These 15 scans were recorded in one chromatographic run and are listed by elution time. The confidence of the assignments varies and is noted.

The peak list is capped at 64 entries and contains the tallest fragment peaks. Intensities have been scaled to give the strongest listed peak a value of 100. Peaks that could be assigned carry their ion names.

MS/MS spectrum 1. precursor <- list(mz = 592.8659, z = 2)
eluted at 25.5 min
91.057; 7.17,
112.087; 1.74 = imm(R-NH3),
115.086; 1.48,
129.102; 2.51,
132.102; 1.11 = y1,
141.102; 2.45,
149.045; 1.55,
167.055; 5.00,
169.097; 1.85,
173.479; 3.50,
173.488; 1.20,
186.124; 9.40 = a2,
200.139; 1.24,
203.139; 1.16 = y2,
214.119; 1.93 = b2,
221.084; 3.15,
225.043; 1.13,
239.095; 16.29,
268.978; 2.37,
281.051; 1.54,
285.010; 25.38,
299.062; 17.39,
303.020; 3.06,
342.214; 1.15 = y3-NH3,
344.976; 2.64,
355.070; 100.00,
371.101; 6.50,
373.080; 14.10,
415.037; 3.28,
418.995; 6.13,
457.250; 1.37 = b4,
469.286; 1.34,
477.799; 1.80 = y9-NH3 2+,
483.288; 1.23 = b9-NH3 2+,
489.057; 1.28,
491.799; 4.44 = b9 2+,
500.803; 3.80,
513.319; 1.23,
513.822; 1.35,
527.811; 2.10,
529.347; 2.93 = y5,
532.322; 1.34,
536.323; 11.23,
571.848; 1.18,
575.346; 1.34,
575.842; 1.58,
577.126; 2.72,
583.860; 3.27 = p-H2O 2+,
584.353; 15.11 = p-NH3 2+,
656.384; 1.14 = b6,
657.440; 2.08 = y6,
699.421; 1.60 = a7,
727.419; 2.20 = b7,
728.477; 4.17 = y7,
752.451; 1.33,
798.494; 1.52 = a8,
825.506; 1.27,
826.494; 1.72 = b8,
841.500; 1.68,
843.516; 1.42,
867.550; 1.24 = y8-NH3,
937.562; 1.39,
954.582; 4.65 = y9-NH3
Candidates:
1) NVSRAKAVRAL (prob. 0.99)
Molecular formula: C50H93N19O14
Theoretical neutral mass: 1183.7149 Da
Order not shown by the fragments: N1-V2, S3-R4

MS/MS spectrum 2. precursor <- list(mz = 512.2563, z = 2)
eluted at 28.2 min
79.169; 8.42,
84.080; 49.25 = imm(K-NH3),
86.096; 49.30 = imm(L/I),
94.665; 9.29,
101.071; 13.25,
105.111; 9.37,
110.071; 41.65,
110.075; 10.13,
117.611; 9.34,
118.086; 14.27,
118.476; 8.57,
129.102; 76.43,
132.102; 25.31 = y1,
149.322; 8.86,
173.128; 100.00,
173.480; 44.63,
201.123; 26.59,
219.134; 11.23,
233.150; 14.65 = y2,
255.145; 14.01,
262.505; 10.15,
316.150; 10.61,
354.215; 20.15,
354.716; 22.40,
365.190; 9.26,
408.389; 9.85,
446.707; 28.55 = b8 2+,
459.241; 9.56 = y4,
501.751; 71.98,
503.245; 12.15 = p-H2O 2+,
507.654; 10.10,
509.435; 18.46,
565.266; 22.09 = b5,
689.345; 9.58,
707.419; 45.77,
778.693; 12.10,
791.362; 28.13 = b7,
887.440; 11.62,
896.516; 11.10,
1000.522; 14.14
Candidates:
1) KM[Oxidation]TSTPETL (prob. 0.90)
Molecular formula: C42H74N10O17S
Theoretical neutral mass: 1022.4954 Da
Order not shown by the fragments: K1-T5, P6-E7

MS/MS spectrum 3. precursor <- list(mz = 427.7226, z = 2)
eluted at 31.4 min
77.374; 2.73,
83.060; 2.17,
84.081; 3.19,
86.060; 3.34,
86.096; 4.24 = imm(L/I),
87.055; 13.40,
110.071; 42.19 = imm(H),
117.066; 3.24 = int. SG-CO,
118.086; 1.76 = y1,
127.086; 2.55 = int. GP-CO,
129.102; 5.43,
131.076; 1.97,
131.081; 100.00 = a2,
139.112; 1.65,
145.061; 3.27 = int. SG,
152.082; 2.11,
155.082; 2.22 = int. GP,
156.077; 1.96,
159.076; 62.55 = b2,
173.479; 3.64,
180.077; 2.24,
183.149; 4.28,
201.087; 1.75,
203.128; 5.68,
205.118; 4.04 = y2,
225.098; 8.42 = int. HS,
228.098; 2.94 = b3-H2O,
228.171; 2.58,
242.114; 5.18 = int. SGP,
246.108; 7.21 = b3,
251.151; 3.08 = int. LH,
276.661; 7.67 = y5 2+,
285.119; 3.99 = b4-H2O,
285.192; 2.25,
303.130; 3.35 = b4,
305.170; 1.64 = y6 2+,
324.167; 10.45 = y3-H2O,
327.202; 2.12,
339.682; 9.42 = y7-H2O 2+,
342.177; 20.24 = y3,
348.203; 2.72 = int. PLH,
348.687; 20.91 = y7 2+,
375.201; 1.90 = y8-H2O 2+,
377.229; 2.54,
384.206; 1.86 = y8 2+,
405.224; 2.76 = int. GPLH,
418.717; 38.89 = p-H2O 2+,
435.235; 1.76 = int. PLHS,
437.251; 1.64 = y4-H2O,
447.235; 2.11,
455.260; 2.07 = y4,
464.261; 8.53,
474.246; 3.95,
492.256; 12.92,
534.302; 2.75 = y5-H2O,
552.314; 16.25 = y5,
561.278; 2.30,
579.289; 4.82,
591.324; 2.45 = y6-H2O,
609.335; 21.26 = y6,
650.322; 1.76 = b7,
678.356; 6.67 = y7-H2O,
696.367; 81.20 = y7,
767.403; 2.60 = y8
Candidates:
1) SASGPLHSV (prob. 0.99)
Molecular formula: C36H59N11O13
Theoretical neutral mass: 853.4294 Da
Order not shown by the fragments: none

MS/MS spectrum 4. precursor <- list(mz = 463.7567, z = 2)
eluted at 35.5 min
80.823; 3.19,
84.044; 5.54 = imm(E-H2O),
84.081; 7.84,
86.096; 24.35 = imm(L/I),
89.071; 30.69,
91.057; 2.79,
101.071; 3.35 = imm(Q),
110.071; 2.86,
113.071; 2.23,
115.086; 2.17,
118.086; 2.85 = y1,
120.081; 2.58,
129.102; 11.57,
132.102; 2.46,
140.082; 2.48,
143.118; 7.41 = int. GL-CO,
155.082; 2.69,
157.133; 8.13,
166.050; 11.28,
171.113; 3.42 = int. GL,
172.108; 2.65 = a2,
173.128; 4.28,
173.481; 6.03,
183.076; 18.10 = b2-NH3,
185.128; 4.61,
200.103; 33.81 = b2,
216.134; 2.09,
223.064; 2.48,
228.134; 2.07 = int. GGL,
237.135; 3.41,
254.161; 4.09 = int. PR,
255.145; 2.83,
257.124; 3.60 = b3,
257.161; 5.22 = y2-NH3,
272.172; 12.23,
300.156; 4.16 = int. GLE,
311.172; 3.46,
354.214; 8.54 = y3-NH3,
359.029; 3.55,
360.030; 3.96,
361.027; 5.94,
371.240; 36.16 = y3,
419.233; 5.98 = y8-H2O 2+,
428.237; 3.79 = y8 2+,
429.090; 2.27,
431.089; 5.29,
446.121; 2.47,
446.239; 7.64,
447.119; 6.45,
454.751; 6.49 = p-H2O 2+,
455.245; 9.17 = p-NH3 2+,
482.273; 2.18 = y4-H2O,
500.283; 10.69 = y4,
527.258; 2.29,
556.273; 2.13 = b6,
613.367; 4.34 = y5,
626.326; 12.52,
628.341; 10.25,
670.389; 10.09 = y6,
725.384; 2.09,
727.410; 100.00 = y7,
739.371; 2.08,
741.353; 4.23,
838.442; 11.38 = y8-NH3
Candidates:
1) AQGGLEPRV (prob. 0.99)
Molecular formula: C39H67N13O13
Theoretical neutral mass: 925.4981 Da
Order not shown by the fragments: P7-R8

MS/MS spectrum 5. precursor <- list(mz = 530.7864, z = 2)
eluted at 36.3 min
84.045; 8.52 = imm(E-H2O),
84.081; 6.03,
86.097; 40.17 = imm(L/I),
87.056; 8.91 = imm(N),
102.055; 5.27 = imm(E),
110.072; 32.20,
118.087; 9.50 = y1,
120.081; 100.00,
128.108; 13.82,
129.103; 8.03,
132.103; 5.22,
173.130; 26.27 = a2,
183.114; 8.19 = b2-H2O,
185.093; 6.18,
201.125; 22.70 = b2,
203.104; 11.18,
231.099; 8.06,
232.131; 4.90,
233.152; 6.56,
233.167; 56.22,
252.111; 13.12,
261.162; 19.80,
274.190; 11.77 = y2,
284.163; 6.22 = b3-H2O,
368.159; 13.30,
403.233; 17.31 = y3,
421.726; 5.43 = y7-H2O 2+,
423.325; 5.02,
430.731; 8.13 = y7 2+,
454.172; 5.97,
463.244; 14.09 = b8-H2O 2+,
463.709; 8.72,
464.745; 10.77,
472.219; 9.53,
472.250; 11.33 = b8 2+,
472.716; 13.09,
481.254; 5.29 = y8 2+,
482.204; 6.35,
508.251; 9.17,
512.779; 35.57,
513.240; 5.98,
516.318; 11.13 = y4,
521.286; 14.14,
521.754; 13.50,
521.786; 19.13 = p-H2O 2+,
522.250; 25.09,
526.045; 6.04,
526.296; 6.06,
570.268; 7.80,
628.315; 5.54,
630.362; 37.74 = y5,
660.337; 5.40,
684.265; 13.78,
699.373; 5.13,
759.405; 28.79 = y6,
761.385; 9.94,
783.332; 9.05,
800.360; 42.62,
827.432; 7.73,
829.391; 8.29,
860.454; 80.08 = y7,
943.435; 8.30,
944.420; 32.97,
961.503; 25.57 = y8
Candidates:
1) VTTENIERV (prob. 0.99)
Molecular formula: C44H77N13O17
Theoretical neutral mass: 1059.5560 Da
Order not shown by the fragments: none
Probably mixed in: FLTEHNSNV, charge 2, m/z 530.76; its peaks: 232.131 [y2]; 261.162 [b2]; 570.268 [y5]; 628.315 [b5]; 800.360 [y7]; 829.391 [b7]; 943.435 [b8]

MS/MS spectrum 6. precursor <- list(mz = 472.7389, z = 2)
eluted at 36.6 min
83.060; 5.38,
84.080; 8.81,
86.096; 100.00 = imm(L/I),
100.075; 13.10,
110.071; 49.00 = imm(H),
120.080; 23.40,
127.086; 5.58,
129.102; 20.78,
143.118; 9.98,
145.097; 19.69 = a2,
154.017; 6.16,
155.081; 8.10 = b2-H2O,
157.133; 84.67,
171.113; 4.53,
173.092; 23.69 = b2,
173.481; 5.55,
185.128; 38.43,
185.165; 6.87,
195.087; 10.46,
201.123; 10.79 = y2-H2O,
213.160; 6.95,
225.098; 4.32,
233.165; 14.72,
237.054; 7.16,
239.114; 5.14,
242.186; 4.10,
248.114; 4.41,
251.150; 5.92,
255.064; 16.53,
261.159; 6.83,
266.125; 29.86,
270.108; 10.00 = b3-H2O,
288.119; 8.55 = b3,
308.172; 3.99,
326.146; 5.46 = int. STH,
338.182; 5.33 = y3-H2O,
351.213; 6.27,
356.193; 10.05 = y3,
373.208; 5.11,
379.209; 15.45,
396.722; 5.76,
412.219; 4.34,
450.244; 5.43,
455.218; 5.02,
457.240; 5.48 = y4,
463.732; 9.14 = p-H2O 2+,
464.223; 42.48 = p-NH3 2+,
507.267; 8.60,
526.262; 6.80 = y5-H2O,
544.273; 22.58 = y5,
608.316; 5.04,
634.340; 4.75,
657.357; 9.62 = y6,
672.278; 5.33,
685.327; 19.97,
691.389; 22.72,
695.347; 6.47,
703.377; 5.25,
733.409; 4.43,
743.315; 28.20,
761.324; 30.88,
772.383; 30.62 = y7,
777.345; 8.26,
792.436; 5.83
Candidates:
1) ATDISTHSL (prob. 0.99)
Molecular formula: C39H65N11O16
Theoretical neutral mass: 943.4611 Da
Order not shown by the fragments: A1-T2, H7-L9

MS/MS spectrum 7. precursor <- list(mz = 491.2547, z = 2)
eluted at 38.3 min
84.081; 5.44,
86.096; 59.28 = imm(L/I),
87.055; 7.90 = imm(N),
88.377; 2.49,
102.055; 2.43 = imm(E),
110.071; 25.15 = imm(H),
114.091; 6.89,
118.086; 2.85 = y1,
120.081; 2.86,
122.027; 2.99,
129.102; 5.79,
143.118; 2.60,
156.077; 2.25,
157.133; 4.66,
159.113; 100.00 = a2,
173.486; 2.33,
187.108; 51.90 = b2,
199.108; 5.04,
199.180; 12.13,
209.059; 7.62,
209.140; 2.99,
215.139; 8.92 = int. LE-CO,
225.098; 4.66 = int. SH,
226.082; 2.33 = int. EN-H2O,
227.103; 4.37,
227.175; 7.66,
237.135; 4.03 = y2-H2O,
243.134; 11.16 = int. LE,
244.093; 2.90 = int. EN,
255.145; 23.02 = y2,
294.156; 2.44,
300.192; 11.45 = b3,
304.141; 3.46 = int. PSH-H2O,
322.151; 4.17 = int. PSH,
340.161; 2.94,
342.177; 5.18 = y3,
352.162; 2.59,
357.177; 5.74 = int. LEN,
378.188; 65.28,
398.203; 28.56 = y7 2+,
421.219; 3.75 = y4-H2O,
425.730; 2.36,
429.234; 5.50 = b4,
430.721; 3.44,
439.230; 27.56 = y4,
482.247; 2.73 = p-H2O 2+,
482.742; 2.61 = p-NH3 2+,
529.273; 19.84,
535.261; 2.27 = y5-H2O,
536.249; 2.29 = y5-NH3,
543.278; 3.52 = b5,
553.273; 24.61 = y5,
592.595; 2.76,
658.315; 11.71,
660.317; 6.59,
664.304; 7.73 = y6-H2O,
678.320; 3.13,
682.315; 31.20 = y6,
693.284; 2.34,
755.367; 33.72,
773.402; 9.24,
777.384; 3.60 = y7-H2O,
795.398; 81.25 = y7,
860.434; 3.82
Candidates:
1) SVLENPSHV (prob. 0.99)
Molecular formula: C42H68N12O15
Theoretical neutral mass: 980.4927 Da
Order not shown by the fragments: S1-V2

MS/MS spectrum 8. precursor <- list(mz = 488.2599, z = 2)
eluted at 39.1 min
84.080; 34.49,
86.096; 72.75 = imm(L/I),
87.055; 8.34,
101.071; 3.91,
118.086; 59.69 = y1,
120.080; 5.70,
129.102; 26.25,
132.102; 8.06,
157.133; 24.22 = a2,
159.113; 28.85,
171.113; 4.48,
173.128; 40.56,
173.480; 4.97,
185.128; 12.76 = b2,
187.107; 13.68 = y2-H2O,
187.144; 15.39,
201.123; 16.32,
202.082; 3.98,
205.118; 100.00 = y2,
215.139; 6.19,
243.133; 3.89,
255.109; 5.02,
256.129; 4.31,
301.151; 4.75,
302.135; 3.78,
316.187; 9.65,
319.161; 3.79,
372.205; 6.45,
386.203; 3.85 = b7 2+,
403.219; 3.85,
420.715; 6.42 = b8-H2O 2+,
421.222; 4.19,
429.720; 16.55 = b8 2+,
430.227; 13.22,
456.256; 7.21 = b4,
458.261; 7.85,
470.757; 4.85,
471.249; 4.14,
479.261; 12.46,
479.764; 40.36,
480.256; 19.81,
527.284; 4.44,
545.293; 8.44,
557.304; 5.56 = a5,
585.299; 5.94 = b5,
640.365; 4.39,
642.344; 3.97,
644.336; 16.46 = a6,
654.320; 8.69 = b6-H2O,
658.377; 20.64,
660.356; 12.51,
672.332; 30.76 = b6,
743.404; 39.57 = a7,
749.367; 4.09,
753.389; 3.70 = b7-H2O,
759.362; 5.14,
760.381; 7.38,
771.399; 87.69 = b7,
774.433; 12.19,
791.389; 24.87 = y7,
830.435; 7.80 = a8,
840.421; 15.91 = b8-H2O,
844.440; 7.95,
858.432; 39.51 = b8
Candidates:
1) ALDRESVSV (prob. 0.99)
Molecular formula: C40H70N12O16
Theoretical neutral mass: 974.5033 Da
Order not shown by the fragments: A1-L2, D3-R4
Probably mixed in: KTIETSPSL, charge 2, m/z 488.27; its peaks: 132.102 [y1]; 316.187 [y3]; 403.219 [y4]; 660.356 [b6]; 844.440 [b8]

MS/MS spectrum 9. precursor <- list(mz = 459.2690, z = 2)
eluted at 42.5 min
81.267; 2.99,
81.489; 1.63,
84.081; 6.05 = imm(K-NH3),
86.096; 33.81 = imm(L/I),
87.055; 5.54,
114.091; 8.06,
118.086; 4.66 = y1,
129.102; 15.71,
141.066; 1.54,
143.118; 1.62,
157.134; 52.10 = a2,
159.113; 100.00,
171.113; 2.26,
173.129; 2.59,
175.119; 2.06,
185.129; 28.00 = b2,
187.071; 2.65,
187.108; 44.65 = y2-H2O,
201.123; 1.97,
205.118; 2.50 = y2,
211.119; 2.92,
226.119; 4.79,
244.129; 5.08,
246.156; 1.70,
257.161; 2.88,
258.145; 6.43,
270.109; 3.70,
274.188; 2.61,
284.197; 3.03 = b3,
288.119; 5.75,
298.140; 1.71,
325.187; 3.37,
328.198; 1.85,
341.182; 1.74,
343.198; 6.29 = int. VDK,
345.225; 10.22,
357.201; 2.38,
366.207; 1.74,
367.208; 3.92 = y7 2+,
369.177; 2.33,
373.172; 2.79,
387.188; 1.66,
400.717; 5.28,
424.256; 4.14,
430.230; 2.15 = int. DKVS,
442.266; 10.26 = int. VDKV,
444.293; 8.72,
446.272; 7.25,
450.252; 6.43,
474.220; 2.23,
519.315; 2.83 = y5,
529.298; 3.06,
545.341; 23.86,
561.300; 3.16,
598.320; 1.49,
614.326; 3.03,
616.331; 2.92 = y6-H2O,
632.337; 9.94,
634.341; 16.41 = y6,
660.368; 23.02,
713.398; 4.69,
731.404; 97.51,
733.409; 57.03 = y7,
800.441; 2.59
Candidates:
1) AIVDKVSSV (prob. 0.99)
Molecular formula: C40H72N10O14
Theoretical neutral mass: 916.5229 Da
Order not shown by the fragments: A1-I2, K5-S7
Probably mixed in: SVADTVARV, charge 2, m/z 459.26; its peaks: 258.145 [b3]; 274.188 [y2]; 345.225 [y3]; 373.172 [b4]; 444.293 [y4]; 474.220 [b5]; 545.341 [y5]; 660.368 [y6]; 731.404 [y7]

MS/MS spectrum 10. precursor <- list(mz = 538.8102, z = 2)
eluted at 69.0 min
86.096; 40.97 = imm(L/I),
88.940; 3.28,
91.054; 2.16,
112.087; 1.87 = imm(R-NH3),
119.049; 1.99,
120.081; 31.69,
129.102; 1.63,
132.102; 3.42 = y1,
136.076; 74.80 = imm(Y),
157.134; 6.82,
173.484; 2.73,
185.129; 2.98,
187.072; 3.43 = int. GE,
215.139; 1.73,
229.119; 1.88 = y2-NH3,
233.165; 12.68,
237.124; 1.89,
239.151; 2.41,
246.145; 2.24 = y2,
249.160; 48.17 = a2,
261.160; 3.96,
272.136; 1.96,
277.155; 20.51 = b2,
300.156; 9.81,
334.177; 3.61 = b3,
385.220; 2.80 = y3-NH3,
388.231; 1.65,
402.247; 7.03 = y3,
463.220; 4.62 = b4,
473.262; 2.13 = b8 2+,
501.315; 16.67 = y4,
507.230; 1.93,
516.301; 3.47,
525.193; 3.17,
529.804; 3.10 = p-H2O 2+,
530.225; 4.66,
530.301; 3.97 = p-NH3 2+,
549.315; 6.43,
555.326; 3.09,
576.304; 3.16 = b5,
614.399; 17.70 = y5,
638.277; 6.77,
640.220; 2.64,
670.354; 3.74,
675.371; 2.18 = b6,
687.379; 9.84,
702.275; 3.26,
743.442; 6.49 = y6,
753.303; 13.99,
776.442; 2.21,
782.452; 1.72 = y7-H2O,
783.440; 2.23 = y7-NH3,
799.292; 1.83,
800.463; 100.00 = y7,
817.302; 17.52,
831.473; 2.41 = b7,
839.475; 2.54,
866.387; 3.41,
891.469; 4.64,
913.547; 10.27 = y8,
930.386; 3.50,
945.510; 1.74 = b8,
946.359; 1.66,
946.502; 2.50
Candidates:
1) YLGEIVRNI (prob. 0.99)
Molecular formula: C49H81N13O14
Theoretical neutral mass: 1075.6026 Da
Order not shown by the fragments: none
Probably mixed in: ALDNIGRVFA, charge 2, m/z 538.30; its peaks: 185.129 [b2]; 237.124 [y2]; 300.156 [b3]; 549.315 [y5]; 776.442 [y7]; 839.475 [b8]; 891.469 [y8]

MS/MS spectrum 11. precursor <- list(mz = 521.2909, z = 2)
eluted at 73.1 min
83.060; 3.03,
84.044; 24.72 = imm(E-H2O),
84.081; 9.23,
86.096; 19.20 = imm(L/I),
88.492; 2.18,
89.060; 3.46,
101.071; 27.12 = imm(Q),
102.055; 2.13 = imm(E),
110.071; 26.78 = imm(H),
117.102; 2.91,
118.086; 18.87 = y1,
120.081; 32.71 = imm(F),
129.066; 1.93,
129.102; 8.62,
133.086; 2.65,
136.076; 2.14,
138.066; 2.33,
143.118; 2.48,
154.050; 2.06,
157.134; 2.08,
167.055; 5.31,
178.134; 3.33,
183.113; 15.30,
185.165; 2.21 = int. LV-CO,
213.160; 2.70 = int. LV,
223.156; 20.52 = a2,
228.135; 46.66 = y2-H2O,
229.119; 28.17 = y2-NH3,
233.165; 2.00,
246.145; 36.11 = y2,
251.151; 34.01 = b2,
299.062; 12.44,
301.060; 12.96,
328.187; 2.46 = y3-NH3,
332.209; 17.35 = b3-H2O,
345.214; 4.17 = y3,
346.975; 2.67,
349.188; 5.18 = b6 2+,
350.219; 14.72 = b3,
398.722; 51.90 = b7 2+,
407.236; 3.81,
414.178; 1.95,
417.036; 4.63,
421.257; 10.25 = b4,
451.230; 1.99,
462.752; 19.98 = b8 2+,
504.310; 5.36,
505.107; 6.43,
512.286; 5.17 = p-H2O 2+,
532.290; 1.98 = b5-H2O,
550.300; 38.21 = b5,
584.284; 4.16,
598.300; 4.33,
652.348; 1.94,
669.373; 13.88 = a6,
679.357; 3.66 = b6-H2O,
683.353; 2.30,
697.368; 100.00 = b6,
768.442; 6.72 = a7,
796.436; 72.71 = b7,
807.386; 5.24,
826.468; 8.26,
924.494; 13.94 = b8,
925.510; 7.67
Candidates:
1) HLVAEFVQV (prob. 0.99)
Molecular formula: C49H76N12O13
Theoretical neutral mass: 1040.5655 Da
Order not shown by the fragments: H1-L2

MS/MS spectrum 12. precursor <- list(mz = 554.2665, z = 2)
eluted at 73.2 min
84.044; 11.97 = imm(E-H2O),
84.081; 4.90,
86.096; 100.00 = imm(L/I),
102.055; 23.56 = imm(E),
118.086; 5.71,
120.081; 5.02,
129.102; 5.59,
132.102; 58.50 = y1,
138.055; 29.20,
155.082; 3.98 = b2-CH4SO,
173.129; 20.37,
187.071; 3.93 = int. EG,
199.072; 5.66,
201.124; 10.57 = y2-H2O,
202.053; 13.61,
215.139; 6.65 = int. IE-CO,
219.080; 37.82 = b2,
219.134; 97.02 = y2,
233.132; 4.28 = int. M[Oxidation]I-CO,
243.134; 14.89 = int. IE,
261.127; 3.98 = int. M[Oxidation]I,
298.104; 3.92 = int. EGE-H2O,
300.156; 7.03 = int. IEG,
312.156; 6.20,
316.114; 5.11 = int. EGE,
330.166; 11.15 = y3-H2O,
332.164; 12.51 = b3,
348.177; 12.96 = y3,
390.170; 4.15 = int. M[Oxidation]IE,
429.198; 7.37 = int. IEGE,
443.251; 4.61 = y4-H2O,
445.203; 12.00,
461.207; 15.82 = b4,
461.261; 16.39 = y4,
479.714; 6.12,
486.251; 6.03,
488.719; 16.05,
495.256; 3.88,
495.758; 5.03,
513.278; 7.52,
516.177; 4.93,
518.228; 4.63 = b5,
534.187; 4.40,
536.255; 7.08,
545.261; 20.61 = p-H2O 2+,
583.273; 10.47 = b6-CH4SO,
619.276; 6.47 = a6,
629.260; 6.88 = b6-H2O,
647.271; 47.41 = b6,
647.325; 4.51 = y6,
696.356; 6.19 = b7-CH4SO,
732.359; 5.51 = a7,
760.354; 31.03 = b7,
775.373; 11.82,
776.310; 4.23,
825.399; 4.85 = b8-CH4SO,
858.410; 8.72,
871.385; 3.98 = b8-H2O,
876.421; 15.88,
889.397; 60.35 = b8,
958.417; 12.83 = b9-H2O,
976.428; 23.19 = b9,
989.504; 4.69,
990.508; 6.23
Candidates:
1) AM[Oxidation]IEGEIESL (prob. 0.99)
Molecular formula: C46H78N10O19S
Theoretical neutral mass: 1106.5165 Da
Order not shown by the fragments: A1-M2

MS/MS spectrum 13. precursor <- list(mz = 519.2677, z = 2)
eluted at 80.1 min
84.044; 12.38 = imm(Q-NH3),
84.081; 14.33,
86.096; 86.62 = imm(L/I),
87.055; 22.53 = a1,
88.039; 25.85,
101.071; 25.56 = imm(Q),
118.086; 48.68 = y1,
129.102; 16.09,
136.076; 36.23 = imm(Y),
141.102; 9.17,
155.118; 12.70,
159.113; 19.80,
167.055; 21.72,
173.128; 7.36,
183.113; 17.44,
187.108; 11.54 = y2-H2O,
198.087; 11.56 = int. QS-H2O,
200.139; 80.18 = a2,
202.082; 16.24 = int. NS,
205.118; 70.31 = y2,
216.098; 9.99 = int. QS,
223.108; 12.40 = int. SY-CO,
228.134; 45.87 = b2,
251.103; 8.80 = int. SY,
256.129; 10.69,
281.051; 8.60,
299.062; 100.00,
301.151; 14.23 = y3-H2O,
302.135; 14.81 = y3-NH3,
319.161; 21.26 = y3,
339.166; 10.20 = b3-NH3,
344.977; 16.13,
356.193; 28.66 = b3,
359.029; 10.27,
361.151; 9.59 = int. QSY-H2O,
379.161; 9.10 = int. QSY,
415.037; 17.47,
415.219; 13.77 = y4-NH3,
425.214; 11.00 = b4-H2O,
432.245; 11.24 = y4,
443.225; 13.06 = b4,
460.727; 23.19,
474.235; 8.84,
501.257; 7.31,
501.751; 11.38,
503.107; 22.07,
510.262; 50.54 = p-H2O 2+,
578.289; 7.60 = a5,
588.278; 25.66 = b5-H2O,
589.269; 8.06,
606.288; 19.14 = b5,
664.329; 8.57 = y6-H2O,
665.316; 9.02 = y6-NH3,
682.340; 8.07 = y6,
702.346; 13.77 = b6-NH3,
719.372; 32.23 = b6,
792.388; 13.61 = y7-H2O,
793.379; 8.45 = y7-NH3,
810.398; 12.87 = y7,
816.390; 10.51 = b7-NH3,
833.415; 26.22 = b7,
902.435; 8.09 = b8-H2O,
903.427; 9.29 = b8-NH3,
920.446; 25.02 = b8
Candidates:
1) NLQSYLNSV (prob. 0.99)
Molecular formula: C45H72N12O16
Theoretical neutral mass: 1036.5189 Da
Order not shown by the fragments: N1-L2

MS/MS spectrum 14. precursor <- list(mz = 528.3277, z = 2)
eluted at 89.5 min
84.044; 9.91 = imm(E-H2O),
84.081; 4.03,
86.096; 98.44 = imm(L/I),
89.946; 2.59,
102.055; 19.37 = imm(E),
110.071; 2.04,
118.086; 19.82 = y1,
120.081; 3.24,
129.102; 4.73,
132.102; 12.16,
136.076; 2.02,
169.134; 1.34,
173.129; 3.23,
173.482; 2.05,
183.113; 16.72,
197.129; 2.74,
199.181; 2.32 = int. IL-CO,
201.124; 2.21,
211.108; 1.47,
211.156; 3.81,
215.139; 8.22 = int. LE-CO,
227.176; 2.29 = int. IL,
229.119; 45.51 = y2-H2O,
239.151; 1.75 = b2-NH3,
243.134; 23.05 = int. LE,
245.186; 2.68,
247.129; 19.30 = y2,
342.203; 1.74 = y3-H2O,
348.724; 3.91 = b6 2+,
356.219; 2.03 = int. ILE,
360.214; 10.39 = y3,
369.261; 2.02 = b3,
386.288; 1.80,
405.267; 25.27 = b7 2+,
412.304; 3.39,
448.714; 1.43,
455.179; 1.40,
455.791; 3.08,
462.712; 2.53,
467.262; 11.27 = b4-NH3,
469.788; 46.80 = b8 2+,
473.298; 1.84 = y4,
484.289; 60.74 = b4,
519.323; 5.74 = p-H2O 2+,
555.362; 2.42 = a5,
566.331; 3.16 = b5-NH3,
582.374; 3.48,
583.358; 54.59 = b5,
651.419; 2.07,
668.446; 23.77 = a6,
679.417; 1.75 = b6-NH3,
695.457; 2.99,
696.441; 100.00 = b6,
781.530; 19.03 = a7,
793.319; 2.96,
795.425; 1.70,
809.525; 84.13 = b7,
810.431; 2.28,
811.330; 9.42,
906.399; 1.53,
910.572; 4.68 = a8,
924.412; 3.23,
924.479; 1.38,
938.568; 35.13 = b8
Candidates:
1) RVLDVILEV (prob. 0.99)
Molecular formula: C48H86N12O14
Theoretical neutral mass: 1054.6386 Da
Order not shown by the fragments: R1-L3

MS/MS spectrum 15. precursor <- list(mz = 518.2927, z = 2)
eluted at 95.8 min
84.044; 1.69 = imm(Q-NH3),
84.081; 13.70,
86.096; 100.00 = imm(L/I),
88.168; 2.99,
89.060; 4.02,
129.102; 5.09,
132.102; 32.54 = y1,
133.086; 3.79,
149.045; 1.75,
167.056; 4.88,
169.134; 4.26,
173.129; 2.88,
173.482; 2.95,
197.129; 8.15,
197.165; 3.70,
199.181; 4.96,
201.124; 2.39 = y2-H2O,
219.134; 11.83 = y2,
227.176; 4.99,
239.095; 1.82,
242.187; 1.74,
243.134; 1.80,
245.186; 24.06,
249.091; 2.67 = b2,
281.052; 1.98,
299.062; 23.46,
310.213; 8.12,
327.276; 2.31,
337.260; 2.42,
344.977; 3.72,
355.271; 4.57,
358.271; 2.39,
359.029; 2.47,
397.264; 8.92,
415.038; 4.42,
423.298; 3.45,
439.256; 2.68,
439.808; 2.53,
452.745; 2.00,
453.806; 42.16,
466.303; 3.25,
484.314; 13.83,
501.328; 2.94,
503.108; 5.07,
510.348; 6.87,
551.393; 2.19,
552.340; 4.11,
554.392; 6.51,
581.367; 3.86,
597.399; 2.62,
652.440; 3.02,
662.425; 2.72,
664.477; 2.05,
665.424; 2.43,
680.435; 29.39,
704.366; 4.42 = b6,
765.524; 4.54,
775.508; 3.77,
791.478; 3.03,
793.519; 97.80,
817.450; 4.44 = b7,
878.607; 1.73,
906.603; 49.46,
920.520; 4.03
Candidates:
1) TM[Oxidation]ITQLISL (prob. 0.70)

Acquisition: The origin of the sample is Homo sapiens. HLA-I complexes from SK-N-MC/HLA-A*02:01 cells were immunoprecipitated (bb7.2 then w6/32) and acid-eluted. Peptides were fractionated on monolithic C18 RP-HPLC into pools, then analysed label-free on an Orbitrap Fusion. Sample conditions: run type: fraction series; strain: SK-N-MC expressing HLA-A*02:01; material: cells; health: Ewing sarcoma; treatment: interferon gamma; dose: 100 IU/mL; time: 24 h; extract: HLA class I peptides (bb7.2 immunoprecipitation); fraction: 3. Note that the peptides were measured with no protease digestion. Instrument: Orbitrap Fusion; fragmentation: HCD.